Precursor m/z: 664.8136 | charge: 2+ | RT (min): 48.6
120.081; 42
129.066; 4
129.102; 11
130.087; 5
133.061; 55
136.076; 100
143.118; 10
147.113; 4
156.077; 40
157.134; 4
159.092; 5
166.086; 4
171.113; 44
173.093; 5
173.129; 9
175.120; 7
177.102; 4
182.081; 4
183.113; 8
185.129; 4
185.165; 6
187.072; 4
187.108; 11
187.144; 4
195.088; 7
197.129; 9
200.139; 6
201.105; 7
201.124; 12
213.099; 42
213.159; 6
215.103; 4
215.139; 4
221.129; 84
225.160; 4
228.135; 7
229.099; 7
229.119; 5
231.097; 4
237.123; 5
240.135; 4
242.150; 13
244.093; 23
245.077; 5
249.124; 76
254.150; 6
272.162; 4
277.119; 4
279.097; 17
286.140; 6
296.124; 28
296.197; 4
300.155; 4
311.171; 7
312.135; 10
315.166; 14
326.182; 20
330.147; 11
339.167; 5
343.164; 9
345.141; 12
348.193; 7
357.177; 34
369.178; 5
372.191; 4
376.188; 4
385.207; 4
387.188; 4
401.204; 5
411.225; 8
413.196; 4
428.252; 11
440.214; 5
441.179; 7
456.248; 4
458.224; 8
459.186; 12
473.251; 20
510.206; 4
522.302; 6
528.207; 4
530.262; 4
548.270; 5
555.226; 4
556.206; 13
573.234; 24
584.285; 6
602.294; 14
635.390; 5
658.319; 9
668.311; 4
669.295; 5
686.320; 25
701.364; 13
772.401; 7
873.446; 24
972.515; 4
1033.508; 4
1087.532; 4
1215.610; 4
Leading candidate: unknown
Measured neutral mass: 1327.613 Da

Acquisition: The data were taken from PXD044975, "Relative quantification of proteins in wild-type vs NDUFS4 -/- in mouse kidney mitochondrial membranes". Organism(s): Mus musculus. The sample: material: kidney mitochondrial membranes; genotype: Ndufs4 knockout (-/-); health: Leigh syndrome model; time: age 4-5 weeks. Digestion protease: trypsin. Instrument: Q Exactive HF, HCD.